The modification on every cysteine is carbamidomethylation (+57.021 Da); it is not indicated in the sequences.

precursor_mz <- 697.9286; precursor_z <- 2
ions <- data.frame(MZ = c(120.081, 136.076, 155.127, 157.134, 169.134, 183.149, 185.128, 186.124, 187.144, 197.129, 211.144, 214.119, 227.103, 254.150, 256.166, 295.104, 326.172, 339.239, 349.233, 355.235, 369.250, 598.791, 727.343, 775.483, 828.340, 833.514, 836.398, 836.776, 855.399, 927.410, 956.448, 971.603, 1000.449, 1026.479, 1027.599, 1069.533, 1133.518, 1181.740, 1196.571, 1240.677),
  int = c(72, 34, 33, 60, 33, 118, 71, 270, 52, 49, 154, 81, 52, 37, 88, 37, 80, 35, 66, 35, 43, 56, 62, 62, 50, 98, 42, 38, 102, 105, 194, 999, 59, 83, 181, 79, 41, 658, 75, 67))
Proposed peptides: {"NVPLPVIAELPPK[+8.0142]": "low"}
Peak identities:
y9	971.603
y11	1181.740
a2	186.124
PL internal	211.144
PL-CO internal	183.149
b2	214.119
IA internal	185.128
y3	349.233
y7	775.483
IA-CO internal	157.134
VP internal	197.129
y1	155.127
VP-CO internal	169.134

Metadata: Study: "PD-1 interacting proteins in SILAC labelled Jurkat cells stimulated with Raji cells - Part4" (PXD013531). The sample is from Homo sapiens. Experimental condition: strain: Jurkat T cells with heavy-labelled Raji B cells; material: PD-1-OST affinity-purified complexes from cell lysate; extract: Strep-Tactin affinity purification. Cleaved with trypsin. Measurements were performed with Orbitrap Fusion Lumos as the instrument. These are deconvoluted peaks, so an ion of higher charge, the precursor included, can appear at its 1+ m/z.